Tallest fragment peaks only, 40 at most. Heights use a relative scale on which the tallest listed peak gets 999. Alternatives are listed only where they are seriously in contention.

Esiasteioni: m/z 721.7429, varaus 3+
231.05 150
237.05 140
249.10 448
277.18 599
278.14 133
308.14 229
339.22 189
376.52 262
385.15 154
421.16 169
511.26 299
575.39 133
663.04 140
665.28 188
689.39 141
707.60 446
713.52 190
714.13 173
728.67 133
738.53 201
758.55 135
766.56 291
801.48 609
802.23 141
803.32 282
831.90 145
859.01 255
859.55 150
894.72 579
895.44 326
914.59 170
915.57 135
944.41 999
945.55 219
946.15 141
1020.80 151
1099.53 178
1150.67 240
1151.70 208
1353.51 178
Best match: LYVADAPLGLHVISPAGGLATK [0.90]
Molecular formula: C100H163N25O28 | Monoisotopic mass: 2162.2099 Da | Cleavages seen: 6 of 21 | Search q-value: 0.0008
Annotated peaks:
a2: 249.10
b2: 277.18
y16 3+: 511.26
y9: 801.48
y18 2+: 859.01
y19 2+: 894.72
y10: 914.59
y20 2+: 944.41
y12 or b11: 1150.67

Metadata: Taxonomy: Arabidopsis thaliana. Conditions of this sample: genotype: DCS6 overexpression (YFP tag); treatment: immunoprecipitation bait DCS6 (YFP tag). Enzyme used for proteolysis: trypsin. The fragmentation method was HCD, and the measurements were made on Orbitrap Fusion. Expect fragment mass errors of up to 0.5 m/z.